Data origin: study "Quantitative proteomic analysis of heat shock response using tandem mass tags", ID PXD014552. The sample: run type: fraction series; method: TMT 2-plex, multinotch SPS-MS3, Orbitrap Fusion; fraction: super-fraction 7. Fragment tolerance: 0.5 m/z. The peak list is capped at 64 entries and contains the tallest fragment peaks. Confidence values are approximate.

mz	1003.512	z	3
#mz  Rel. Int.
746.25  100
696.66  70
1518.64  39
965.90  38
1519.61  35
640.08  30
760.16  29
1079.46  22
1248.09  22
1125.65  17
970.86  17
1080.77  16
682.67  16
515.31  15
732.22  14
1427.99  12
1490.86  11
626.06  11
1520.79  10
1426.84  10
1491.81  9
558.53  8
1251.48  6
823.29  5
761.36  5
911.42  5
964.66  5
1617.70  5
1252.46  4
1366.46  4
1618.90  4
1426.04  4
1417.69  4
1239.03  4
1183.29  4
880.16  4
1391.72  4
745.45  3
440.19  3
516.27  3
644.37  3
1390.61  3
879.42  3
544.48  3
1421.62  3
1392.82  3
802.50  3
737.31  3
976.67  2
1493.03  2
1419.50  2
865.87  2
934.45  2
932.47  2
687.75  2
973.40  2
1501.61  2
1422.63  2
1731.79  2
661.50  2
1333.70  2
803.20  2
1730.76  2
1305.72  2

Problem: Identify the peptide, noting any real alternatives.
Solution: {"[TMT6plex]-GLDENK[TMT6plex]YLVPGLGDFGDRYYC[Carbamidomethyl]V": "very strong"}

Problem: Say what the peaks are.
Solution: [(515.31, "b3"), (516.27, "b3 13C"), (558.53, "b6^2"), (640.08, "b7^2"), (644.37, "b4"), (682.67, "y11^2"), (696.66, "b8^2"), (746.25, "b9^2"), (760.16, "y13^2 or y5"), (865.87, "y15^2"), (879.42, "b12^2"), (932.47, "y7"), (965.90, "b14^2"), (1079.46, "y8"), (1183.29, "y18^2"), (1248.09, "y19^2"), (1251.48, "y10"), (1252.46, "y10 13C"), (1366.46, "b20^2"), (1391.72, "b8"), (1392.82, "b8 13C"), (1421.62, "y12"), (1422.63, "y12 13C"), (1490.86, "b9"), (1491.81, "b9 13C"), (1518.64, "y13"), (1519.61, "y13 13C"), (1617.70, "y14"), (1618.90, "y14 13C"), (1730.76, "y15"), (1731.79, "y15 13C")]

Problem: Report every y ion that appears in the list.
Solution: y7, y8, y10, y11, y12, y13, y14, y15, y18 and y19.

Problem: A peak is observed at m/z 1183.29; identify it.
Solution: m/z 1183.29 is due to y18^2, that is, the last 18 residues (NKYLVPGLGDFGDRYYCV), charge 2+.

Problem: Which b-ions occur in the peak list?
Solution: b3, b4, b6, b7, b8, b9, b12, b14 and b20.